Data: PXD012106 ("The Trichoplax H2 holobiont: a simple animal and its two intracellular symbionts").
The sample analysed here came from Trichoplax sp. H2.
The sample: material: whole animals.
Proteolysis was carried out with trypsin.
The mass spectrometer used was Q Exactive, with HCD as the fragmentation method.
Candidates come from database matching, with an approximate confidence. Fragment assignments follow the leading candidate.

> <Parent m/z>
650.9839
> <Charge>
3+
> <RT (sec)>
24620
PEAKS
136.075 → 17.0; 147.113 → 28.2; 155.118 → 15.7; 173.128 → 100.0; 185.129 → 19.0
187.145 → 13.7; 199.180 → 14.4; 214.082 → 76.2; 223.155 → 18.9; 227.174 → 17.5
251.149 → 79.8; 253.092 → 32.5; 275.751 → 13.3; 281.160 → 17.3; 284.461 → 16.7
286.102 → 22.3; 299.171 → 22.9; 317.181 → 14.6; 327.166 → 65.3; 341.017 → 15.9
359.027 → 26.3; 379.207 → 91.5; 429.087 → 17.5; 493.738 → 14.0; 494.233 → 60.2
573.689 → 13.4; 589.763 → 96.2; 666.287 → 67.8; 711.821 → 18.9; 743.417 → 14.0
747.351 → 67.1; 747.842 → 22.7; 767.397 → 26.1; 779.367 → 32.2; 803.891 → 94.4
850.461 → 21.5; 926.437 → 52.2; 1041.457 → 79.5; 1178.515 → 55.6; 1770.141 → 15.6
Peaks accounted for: 379.207 y3, 494.233 y4, 666.287 y6, 779.367 y7, 926.437 y8, 1041.457 y9, 1178.515 y10, 589.763 y10²⁺, 711.821 y12²⁺, 747.351 y13²⁺, 803.891 y14²⁺, 214.082 b3-H2O, 327.166 b4-H2O, 185.129 internal IA, 199.180 internal II-CO, 223.155 internal LH-CO, 227.174 internal II, 251.149 internal LH, 253.092 internal HD
First choice: GSSIIAMLHDFLGDDGFR
Probability: 0.99
Molecular formula: C86H131N23O27S
Theoretical neutral mass: 1949.9305 Da
Intensity explained: 69%
Bonds covered: 10 of 17
Residues whose order the peaks leave open: G1-I4, M7-L8, G13-D14, G16-R18